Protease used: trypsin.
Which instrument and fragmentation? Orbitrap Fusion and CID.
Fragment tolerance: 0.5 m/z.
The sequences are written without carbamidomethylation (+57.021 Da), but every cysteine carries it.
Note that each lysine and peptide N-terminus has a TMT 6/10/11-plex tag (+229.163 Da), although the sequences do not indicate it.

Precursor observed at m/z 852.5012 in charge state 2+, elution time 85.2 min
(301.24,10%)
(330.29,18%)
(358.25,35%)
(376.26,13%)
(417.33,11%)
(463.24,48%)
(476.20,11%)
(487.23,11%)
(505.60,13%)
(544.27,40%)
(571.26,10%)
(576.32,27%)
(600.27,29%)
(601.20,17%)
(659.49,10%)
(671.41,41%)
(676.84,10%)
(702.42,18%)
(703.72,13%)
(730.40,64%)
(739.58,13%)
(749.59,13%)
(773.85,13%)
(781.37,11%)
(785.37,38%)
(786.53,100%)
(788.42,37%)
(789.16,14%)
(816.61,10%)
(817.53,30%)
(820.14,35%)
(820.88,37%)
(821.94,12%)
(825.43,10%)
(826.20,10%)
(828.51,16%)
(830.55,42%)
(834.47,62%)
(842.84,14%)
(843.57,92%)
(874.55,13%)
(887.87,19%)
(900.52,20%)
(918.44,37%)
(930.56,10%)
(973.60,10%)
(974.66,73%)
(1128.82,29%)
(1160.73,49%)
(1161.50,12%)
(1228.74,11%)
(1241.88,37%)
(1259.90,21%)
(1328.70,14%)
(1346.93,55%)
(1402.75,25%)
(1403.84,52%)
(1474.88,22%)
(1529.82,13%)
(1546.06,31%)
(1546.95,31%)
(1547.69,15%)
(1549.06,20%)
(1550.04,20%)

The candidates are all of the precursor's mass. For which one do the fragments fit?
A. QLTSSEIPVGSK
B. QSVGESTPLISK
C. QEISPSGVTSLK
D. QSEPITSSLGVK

QSVGESTPLISK, choice B. Matched fragment ions of the b and y series: 7 for A, 18 for B, 9 for C and 6 for D.

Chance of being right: 0.99
Peak identities: {"a1": 330.29, "b1": 358.25, "y1": 376.26, "a2": 417.33, "y2": 463.24, "b3": 544.27, "y3": 576.32, "a5": 702.42, "b5": 730.40, "y5": 786.53, "b6": 817.53, "p-H2O++": 843.57, "b7-H2O": 900.52, "b7": 918.44, "y7": 974.66, "b9": 1128.82, "y9": 1160.73, "b10": 1241.88, "y10": 1259.90, "b11": 1328.70, "y11": 1346.93}